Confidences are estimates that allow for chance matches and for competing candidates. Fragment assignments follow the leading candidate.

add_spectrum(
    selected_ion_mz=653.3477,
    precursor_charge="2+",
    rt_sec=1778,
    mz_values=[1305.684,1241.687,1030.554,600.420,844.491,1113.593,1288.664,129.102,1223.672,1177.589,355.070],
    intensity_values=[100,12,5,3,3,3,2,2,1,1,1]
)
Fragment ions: 600.420: y5, 844.491: y7 +ED, 1030.554: y9 +AD, 1177.589: y10 +M[Oxidation], 1113.593: y10-CH4SO, 1305.684: prec
Best candidate: KM[Oxidation]ADEDALRKI
Estimated confidence: 0.90
Mods: oxidation on M2 | Chemical formula: C54H96N16O19S | Precursor mass error: +3.8 ppm | Organism: Homo sapiens | Precursor neutral mass: 1304.681 Da | Residues the ladder does not order: A3-D4, E5-D6, A7-I11

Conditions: Taxonomy: Homo sapiens. Experimental condition: run type: fraction series; strain: SK-N-MC expressing HLA-A*02:01; material: cells; health: Ewing sarcoma; treatment: untreated; extract: HLA class I peptides (bb7.2 immunoprecipitation); fraction: 7. The analysis was done without digesting the sample with a protease. Recorded on Orbitrap Fusion.